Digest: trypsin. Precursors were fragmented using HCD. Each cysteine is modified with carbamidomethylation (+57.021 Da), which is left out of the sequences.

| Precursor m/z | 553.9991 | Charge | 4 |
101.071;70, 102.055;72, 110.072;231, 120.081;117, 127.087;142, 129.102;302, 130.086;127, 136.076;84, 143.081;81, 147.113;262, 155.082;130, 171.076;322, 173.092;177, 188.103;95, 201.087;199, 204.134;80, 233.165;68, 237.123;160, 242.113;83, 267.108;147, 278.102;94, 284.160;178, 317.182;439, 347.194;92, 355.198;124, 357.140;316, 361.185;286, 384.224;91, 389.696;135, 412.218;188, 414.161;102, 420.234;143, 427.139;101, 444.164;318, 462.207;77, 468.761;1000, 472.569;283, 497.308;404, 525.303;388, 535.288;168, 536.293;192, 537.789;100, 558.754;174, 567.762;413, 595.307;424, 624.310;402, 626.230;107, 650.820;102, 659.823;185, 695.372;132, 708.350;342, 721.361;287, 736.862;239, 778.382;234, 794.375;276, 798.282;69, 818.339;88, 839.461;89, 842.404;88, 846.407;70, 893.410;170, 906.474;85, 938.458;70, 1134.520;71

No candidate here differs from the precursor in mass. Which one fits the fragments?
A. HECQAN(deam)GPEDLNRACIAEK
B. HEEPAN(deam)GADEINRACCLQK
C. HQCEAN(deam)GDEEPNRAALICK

Option: A; peptide: HECQAN(deam)GPEDLNRACIAEK. Matches among the b and y ions: 14 for A, 2 for B and 9 for C.

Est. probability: 99%
Explained peaks:
y10^2	595.307
y12^2	708.350
y1-H2O	129.102
y12^3	472.569
y14^2	794.375
y1	147.113
y13^2	736.862
immonium H	110.072
y11^2	659.823
b2	267.108
y1-NH3	130.086
b5	626.230
y11-H2O^2	650.820
b3	427.139
y9^2	537.789
b4^2	278.102
y3	347.194
immonium E	102.055
immonium Q	101.071
b7	798.282